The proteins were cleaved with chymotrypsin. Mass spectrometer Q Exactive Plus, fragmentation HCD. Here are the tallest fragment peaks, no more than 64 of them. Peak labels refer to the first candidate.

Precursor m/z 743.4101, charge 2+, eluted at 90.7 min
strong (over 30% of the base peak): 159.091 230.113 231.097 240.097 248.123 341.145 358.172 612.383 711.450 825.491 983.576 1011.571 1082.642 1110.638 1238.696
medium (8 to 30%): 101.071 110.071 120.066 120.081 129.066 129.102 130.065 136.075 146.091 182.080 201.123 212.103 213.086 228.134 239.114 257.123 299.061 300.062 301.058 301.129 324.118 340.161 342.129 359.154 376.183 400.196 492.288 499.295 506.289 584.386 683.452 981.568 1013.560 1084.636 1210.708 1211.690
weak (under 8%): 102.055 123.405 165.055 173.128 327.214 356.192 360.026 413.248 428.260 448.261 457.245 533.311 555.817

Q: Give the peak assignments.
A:
- 120.066: y1
- 248.123: y2
- 376.183: y3
- 327.214: b3
- 428.260: b4
- 499.295: b5
- 612.383: b6
- 711.450: b7
- 825.491: b8
- 413.248: b8^2
- 1011.571: b9
- 506.289: b9^2
- 1110.638: b10
- 555.817: b10^2
- 1238.696: b11
- 102.055: y1-18
- 230.113: y2-18
- 231.097: y2-17
- 358.172: y3-18
- 359.154: y3-17
- 457.245: y4-18
- 584.386: a6
- 683.452: a7
- 983.576: a9
- 1082.642: a10
- 1210.708: a11
- 173.128: int(VT-28)
- 201.123: int(VT)
- 228.134: int(VQ)
- 257.123: int(QQ)
- 301.129: int(NW)
- 356.192: int(VQQ)
- 400.196: int(VNW)
- 101.071: imm. Q
- 159.091: imm. W

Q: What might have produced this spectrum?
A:
1. ARVTALVNWVQQT, probability 0.99

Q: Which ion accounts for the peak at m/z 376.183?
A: It is y3 at m/z 376.183: the last 3 residues (QQT), charge 1+.